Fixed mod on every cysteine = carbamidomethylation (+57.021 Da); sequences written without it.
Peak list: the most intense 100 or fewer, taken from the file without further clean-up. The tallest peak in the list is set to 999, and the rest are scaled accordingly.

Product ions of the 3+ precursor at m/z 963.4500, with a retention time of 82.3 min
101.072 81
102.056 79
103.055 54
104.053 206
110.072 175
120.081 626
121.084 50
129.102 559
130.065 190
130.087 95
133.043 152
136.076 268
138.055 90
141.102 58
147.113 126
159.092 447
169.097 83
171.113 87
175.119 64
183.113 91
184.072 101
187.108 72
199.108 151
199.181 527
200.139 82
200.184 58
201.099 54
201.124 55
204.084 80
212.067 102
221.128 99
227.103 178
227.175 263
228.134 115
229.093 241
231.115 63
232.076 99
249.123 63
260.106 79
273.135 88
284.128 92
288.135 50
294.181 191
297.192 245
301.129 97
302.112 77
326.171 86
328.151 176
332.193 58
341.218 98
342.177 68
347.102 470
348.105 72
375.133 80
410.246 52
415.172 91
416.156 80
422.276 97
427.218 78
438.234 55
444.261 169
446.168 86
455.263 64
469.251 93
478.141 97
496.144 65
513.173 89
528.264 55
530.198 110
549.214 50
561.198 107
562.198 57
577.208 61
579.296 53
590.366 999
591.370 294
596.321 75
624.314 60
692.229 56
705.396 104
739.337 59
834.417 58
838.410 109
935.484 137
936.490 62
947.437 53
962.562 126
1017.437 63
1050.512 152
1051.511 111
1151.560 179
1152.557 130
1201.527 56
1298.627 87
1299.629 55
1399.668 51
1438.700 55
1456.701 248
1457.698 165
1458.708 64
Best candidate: LLNNWDVCADMVGTFTDTEDPAKFK at M+1 - probable
Calculated monoisotopic mass: 2886.3204 Da
Bonds covered: 15 of 24
Measured neutral mass: 2887.328 Da (M+1 peak)
Order not fixed by the main ion series: W5-D10, M11-V12, T18-E19, P21-A22
Matched peaks: y1+ at 147.113, y2+ at 294.181, y3+ at 422.276, y5+ at 590.366, y6+ at 705.396, y8+ at 935.484, y9+ at 1050.512, y10+ at 1151.560, y11+ at 1298.627, y12+ at 1399.668, y13+ at 1456.701, b2+ at 227.175, b3+ at 341.218, b4+ at 455.263, b10+ at 1201.527, y1-H2O+ at 129.102, y1-NH3+ at 130.087, b4-NH3+ at 438.234, b5-NH3+ at 624.314, b6-NH3+ at 739.337, b7-NH3+ at 838.410, a2+ at 199.181, PA-CO internal at 141.102, PA internal at 169.097, AK internal at 200.139, NN-CO internal at 201.099, TF-CO internal at 221.128, LN internal at 228.134, NN internal at 229.093, MV internal at 231.115, CA internal at 232.076, TF internal at 249.123, VC internal at 260.106, NW-CO internal at 273.135, PAK internal at 297.192, NW internal at 301.129, WD internal at 302.112, LNN internal at 342.177, CAD internal at 347.102, DVC internal at 375.133, NNW internal at 415.172, NWD internal at 416.156, PAKF internal at 444.261, DVCA internal at 446.168, CADM internal at 478.141, NNWD internal at 530.198, imm(E) at 102.056, imm(M) at 104.053, imm(F) at 120.081, imm(C(cam)) at 133.043, imm(W) at 159.092, imm(F) 13C at 121.084, a2+ 13C at 200.184, CAD internal 13C at 348.105, y5+ 13C at 591.370, y8+ 13C at 936.490, y9+ 13C at 1051.511, y10+ 13C at 1152.557, y11+ 13C at 1299.629, y13+ 13C at 1457.698, y13+ 13C2 at 1458.708

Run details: Species of origin: Homo sapiens. Recorded for this sample: material: peripheral blood mononuclear cell culture supernatant; treatment: untreated control; extract: secreted proteins; method: Q Exactive shotgun proteomics. The proteins had been digested by trypsin. The peptide ions were fragmented by HCD.